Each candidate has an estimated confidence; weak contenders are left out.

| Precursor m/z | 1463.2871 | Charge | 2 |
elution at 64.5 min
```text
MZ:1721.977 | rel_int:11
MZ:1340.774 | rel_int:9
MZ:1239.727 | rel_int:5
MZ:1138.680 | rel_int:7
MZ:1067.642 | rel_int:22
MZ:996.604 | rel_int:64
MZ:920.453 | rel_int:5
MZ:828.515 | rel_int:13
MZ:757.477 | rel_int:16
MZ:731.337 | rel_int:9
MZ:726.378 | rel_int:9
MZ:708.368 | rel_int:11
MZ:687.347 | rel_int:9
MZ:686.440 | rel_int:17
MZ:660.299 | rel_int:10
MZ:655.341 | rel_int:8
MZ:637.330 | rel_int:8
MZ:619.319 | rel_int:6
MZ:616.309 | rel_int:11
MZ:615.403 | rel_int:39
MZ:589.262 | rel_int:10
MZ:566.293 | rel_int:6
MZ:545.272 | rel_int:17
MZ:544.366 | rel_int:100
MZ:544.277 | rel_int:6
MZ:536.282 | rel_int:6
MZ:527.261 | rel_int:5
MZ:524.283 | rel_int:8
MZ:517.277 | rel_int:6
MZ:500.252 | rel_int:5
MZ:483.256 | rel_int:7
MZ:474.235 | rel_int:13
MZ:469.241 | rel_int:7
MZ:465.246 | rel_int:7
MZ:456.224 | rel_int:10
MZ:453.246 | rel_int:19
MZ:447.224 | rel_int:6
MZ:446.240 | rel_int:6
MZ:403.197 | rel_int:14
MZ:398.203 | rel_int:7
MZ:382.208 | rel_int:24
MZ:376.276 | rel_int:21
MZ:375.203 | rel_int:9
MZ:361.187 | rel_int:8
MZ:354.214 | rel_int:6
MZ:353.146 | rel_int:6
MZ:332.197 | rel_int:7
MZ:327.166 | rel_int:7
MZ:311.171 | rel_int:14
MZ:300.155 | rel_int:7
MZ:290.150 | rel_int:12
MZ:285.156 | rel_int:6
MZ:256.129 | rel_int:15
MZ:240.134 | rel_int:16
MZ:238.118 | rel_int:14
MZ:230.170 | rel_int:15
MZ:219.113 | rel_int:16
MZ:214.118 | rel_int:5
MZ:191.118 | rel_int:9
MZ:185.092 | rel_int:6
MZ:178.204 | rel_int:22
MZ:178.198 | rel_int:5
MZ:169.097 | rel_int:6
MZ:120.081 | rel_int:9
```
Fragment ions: 376.276 -> y1, 544.366 -> y3, 615.403 -> y4, 686.440 -> y5, 757.477 -> y6, 828.515 -> y7, 996.604 -> y9, 1067.642 -> y10, 1138.680 -> y11, 1239.727 -> y12, 1340.774 -> y13, 1721.977 -> y18, 219.113 -> b2, 332.197 -> b3, 920.453 -> b9, 500.252 -> b5-H2O, 191.118 -> a2, 169.097 -> internal-AP, 185.092 -> internal-PS, 214.118 -> internal-AAA, 238.118 -> internal-PSA-H2O, 240.134 -> internal-AAP, 256.129 -> internal-PSA, 285.156 -> internal-AAAA, 290.150 -> internal-AFA, 300.155 -> internal-LAD, 311.171 -> internal-AAAP, 361.187 -> internal-AFAA, 382.208 -> internal-PAAAA, 403.197 -> internal-PSAF, 447.224 -> internal-FLAD, 453.246 -> internal-PAAAAA, 474.235 -> internal-PSAFA, 483.256 -> internal-PAAAAT, 545.272 -> internal-PSAFAA, 120.081 -> imm(F), 230.170 -> intact tag
Peptide call: AFLADPSAFAAAAPAAAATTAAPAAAAAPAK[TMT6plex]
Reliability: secure
Calculated mass: 2924.5599 Da
Precursor error: -0.1 ppm
Intensity explained: 73%
Backbone bonds with an ion: 15 of 30
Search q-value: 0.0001
Species: Mus musculus
Precursor neutral mass: 2924.560 Da

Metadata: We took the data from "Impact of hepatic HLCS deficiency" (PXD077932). Biological source: Mus musculus. Sample conditions: run type: fraction series; material: liver; genotype: Hlcs floxed; time: 24 h fasted; tmt mix: eGFP-injected control and iCre-injected Hlcs liver knockout; fraction: 4. Cleaved with trypsin. Acquisition: HCD on Orbitrap Fusion Lumos.